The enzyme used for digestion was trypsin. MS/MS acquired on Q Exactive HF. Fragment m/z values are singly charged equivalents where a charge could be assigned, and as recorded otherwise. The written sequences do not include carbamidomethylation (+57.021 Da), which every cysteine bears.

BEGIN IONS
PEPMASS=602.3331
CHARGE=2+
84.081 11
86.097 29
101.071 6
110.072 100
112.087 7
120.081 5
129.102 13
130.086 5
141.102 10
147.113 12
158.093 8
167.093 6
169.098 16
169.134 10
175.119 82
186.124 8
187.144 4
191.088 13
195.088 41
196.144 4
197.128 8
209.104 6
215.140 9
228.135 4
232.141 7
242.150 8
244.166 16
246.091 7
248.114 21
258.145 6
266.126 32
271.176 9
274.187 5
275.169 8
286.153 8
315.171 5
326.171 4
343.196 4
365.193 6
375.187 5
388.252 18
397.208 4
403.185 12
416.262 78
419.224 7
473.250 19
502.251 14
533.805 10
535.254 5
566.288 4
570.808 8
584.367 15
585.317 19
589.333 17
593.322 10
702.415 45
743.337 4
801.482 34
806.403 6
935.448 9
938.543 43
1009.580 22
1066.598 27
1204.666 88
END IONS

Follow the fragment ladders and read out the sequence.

For the precursor at m/z 602.3331 in charge state 2+, the neutral mass is 1202.652 Da.

The y ions, taken from the C-terminus, build up from water plus a proton (19.018):
y1 175.119: +156.101 = R
y 589.333: +414.214 = a gap (residues unknown)
y 702.415: +113.082 = L/I
y 801.482: +99.067 = V
y 938.543: +137.061 = H
y 1009.580: +71.037 = A
y 1066.598: +57.018 = G
Final y -> MH+: 137.06 = H

The b series goes from the N-terminus, and its starting value is a proton (1.007):
b2 195.088: +194.081 = a gap that could be G + H
b3 266.126: +71.038 = A
b4 403.185: +137.059 = H
b5 502.251: +99.066 = V

From these steps alone: HGAHVL<414.214>R. I and L are not distinguished.

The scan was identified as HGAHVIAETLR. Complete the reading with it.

AETL accounts for the 414.214 gap (calc. 414.211).
Whole peptide: calculated 1202.652 Da, measured 1202.652.

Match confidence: 99%
Assignments: 86.10 = Imm-L/I; 110.07 = Imm-H; 112.09 = Imm-R-NH3; 158.09 = y1-NH3; 167.09 = a2; 175.12 = y1; 187.14 = TL-CO internal; 195.09 = b2; 197.13 = TL-H2O internal; 209.10 = AH internal; 215.14 = TL internal; 248.11 = b3-H2O; 266.13 = b3; 271.18 = y2-NH3; 343.20 = y6-NH3 2+; 365.19 = GAHV internal; 375.19 = a4; 403.19 = b4; 502.25 = b5; 533.81 = y10 2+; 589.33 = y5; 702.42 = y6; 801.48 = y7; 938.54 = y8; 1009.58 = y9; 1066.60 = y10